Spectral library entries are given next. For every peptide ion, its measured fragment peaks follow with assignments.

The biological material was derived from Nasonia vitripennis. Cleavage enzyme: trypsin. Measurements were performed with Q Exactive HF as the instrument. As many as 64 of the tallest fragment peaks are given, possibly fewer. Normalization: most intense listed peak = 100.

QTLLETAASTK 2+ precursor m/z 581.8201
  84.045:12 E-H2O immonium
  84.081:16 K-NH3 immonium
  86.097:100 L/I immonium
  101.071:11 a1
  102.055:12 E immonium
  110.071:14
  120.081:16
  129.102:36 y1-H2O
  130.086:7 y1-NH3
  136.076:11
  138.055:9
  147.113:20 y1
  157.133:19
  175.119:25
  184.107:6
  185.092:9
  185.128:20
  187.144:6
  197.128:9
  199.180:12
  201.123:7
  212.103:15 b2-H2O
  215.139:22
  219.080:9
  219.116:17
  227.176:6
  230.113:11 b2
  243.132:13
  247.112:7
  248.160:9 y2
  268.166:7
  288.202:8
  296.161:7
  308.160:8
  323.175:8
  325.187:9 b3-H2O
  332.163:19
  335.191:9 y3
  406.229:6 y4
  417.246:11
  457.732:14
  477.270:7 y5
  532.272:8
  541.199:7
  549.790:9
  563.812:8
  572.814:38 prec-H2O²⁺
  578.314:22 y6
  603.307:21
  672.682:6
  673.011:6
  677.362:7
  689.348:8 y7-H2O
  707.356:30 y7
  732.351:44
  760.430:7
  777.438:11
  820.440:20 y8
  831.420:42
  873.438:7
  914.454:9
  919.512:7
  933.525:13 y9
  978.458:9
Probability correct: 0.99

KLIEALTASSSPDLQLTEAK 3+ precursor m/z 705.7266
  147.077:7
  147.113:25 y1
  157.134:8
  159.091:9
  171.113:7
  173.129:38
  175.119:27
  183.113:8
  185.092:9 internal-SP
  187.144:19 internal-LT-CO
  199.180:10
  200.140:6 y2-H2O
  201.124:28 y2-NH3
  213.087:9 internal-PD
  215.138:19 internal-LT
  218.150:10 y2
  219.112:11
  228.134:11
  229.119:8 internal-DL
  233.131:7
  235.108:6
  242.150:9 internal-LQ
  283.144:57
  288.133:8
  311.139:36
  362.203:10
  411.754:9 b8-H2O²⁺
  448.236:11 y4
  489.788:6
  507.777:41 y9²⁺
  548.283:9
  555.353:7 b5
  561.327:23 y5
  567.313:8 internal-PDLQL
  594.277:7
  631.278:7
  668.435:22 b6
  673.345:7
  689.373:10 y6
  690.352:7
  697.386:10
  751.485:6 b7-H2O
  768.368:30
  769.353:7
  769.490:11 b7
  777.388:6
  802.463:11 y7
  804.395:7
  837.384:9
  840.528:8 b8
  841.525:10
  867.434:10
  891.429:8
  917.486:19 y8
  932.481:7
  936.460:11
  983.486:7
  996.572:10 b10-H2O
  1014.547:100 y9
  1091.544:11
  1092.523:7
  1101.602:8 b11
  1188.614:9 y11
  1208.578:9
Probability correct: 0.99

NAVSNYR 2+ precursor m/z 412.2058
  70.029:4
  70.066:37
  72.081:63 V immonium
  74.061:21
  84.045:22
  84.081:59
  86.097:82
  87.056:20 a1
  88.040:30
  101.071:18
  102.055:11
  104.053:11
  110.071:27
  112.087:7 R-NH3 immonium
  120.081:29
  127.087:4
  129.066:6
  129.102:90
  130.086:21
  134.060:6
  136.076:100 Y immonium
  141.065:11
  143.117:8
  147.112:32
  157.133:22
  158.092:46 a2
  173.128:8
  175.119:43 y1
  177.102:4
  183.113:7
  185.128:7
  186.087:31 b2
  187.143:7
  204.134:20
  212.103:6
  213.086:8
  218.148:4
  219.114:5
  221.128:14
  223.108:6
  226.118:10
  228.132:7
  231.112:7
  233.128:7
  237.124:11
  240.134:6
  244.165:22
  249.123:8
  268.130:4 b3-NH3
  302.504:5
  321.162:7
  330.172:28
  346.207:4
  379.705:4
  402.196:10
  402.692:15
  444.242:7
  452.223:6 y3
  473.308:4
  539.255:36 y4
  572.371:6
  579.272:4
  638.325:17 y5
  659.335:8
Probability correct: 0.95

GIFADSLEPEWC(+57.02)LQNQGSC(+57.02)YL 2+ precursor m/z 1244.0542
  228.134:31
  243.109:19
  248.070:11
  287.080:26 internal-GSC(+57.02)-H2O
  295.165:28 y2
  296.106:45
  305.090:22 internal-GSC(+57.02)
  318.181:43 b3
  324.100:31
  334.139:63 internal-FAD
  369.176:24
  377.145:20
  389.218:26 b4
  391.201:17
  413.182:21 internal-PEW
  455.194:40 y3
  482.259:20
  500.270:29
  504.242:24 b5
  516.231:35
  573.209:11 internal-PEWC(+57.02)
  591.278:40 b6
  615.289:11
  658.325:21
  676.361:12 a7
  684.263:21
  686.311:47
  702.306:31
  704.358:45 b7
  720.315:46
  727.308:36 y6
  787.379:11
  788.386:20
  805.397:23
  814.354:66 internal-PEWC(+57.02)LQ
  815.379:63
  833.405:79 b8
  841.343:53 y7
  911.375:24
  928.393:40
  951.397:12 y8-H2O
  952.395:20
  958.432:11
  969.409:29 y8
  1039.435:30
  1056.456:61
  1082.492:25 y9
  1113.476:23
  1143.520:21
  1159.542:17
  1313.639:51
  1315.621:20
  1405.596:11 b12
  1412.664:24
  1428.601:11 y11
  1511.809:43
  1512.787:23
  1524.598:11
  1528.739:19
  1612.840:26
  1636.683:12 y13-H2O
  1637.679:33 y13-NH3
  1654.700:100 y13
  1758.805:20
Probability correct: 0.99

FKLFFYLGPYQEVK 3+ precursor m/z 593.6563
  127.086:6
  129.102:36 y1-H2O
  130.065:5
  130.086:13 y1-NH3
  136.076:82 Y immonium
  143.117:5
  147.112:20 y1
  155.081:5
  159.077:6
  159.091:11
  173.128:12
  175.119:31
  183.112:5
  185.164:7
  187.144:6
  197.128:10
  200.139:11
  201.123:31
  215.139:14
  228.134:6
  229.118:6
  233.129:6
  233.165:5
  239.095:20
  243.134:5
  246.181:5 y2
  249.160:6
  261.158:6
  276.169:5 b2
  283.144:5
  285.009:32
  288.202:22
  299.061:21
  302.507:10
  355.069:100
  375.228:5 y3
  382.203:22 y6²⁺
  408.229:5 internal-LFF
  410.714:5 y7²⁺
  418.993:5
  450.247:5
  503.281:6 y4
  518.220:6 internal-PYQE
  540.287:12
  549.313:14
  585.335:6
  632.367:6
  654.360:5
  662.400:11
  666.343:18 y5
  670.745:16
  674.315:5
  679.258:6
  683.383:13 b5
  699.383:7
  713.289:5
  752.422:5
  754.420:5
  763.396:35 y6
  820.417:68 y7
  846.449:18 b6
  869.449:17
  933.494:12 y8
  968.511:7
Probability correct: 0.99

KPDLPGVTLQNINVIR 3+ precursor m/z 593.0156
  129.102:19
  136.075:21
  143.118:8
  145.097:5
  147.113:10
  155.118:5
  157.133:6
  171.113:6
  173.092:5
  173.128:21
  175.118:17 y1
  183.112:7
  187.143:9
  197.128:5
  200.139:28
  201.123:11
  215.139:9
  218.150:6
  228.133:9
  235.108:4
  239.095:8
  254.150:5 internal-PGV
  263.102:14
  269.160:7
  272.166:6
  283.143:6
  285.009:9
  288.202:5 y2
  299.061:10
  355.069:42
  387.269:5 y3
  395.725:6 b8-H2O²⁺
  404.732:5 b8²⁺
  440.260:6
  442.267:7 internal-VTLQ
  454.264:10 b4
  495.308:7
  501.315:22 y4
  516.241:6
  520.288:6
  534.254:6
  537.314:100
  608.339:13 b6
  614.398:15 y5
  619.342:5
  707.413:39 b7
  728.441:34 y6
  775.426:5
  790.447:14 b8-H2O
  791.437:6 b8-NH3
  808.461:41 b8
  810.450:6
  839.475:14 y7-NH3
  856.498:30 y7
  860.459:7
  863.402:6
  864.414:8
  874.485:5
  921.540:11 b9
  922.557:8
  956.475:13
  957.473:14
  969.579:6 y8
  1011.472:6
Probability correct: 0.99